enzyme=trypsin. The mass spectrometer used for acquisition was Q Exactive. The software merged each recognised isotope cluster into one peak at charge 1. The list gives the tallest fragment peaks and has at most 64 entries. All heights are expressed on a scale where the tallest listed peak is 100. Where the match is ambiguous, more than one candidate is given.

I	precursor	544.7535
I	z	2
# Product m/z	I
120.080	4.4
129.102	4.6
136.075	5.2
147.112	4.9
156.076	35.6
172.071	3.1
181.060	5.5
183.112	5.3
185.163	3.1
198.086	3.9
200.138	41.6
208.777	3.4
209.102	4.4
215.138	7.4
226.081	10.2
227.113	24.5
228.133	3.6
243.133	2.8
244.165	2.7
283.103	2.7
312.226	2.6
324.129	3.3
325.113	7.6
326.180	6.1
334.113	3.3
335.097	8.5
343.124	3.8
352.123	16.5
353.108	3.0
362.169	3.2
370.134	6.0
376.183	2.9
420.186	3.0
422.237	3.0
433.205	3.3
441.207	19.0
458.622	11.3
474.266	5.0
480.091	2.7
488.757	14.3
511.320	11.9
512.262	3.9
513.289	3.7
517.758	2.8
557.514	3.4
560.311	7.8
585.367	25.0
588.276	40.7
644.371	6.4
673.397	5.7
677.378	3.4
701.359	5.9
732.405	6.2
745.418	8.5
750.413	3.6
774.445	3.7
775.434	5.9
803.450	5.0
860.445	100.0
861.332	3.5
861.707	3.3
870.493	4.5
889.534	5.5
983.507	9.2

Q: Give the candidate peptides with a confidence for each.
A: ENGSLFDVAH (secure)

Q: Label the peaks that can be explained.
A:
y1 156.08
y2 227.11
y3 326.18
y4 441.21
y5 588.28
y6 701.36
y2-H2O 209.10
b2-H2O 226.08
b3-H2O 283.10
b4-H2O 370.13
int. FDV 362.17
int. LFD 376.18
int. FDVA 433.21
imm. F 120.08

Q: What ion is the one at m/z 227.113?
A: At m/z 227.113: y2, corresponding to the last 2 residues (AH), charge 1+.

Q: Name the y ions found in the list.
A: y1, y2, y3, y4, y5 and y6.